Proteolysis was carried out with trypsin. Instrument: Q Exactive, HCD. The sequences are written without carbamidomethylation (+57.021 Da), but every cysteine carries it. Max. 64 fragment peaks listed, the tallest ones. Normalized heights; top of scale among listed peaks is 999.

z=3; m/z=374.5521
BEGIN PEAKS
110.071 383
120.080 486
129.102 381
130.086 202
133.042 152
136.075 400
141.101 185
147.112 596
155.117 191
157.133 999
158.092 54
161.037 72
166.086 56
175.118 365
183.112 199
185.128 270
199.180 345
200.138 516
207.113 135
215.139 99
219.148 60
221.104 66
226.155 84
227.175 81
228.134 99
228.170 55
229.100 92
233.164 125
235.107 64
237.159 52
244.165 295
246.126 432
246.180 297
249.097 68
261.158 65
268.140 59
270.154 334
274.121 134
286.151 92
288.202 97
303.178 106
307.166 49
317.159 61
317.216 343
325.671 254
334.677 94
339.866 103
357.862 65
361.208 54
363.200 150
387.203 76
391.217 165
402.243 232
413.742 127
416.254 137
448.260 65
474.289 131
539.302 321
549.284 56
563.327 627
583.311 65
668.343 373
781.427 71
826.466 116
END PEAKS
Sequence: NILIEHNLR
Confidence in the match: 99%
Alternatives: n/a
Monoisotopic mass: 1120.6353 Da; Precursor error: -0.7 ppm; Intensity explained: 27%; Precursor neutral mass: 1120.634 Da; Order not shown by the fragments: N1-I2
Fragment annotation: y1 175.118 | y2 288.202 | y3 402.243 | y4 539.302 | y4++ 270.154 | y5 668.343 | y5++ 334.677 | y6 781.427 | y6++ 391.217 | b2 228.134 | y1-NH3 158.092 | y5-H2O++ 325.671 | a2 200.138 | imm H 110.071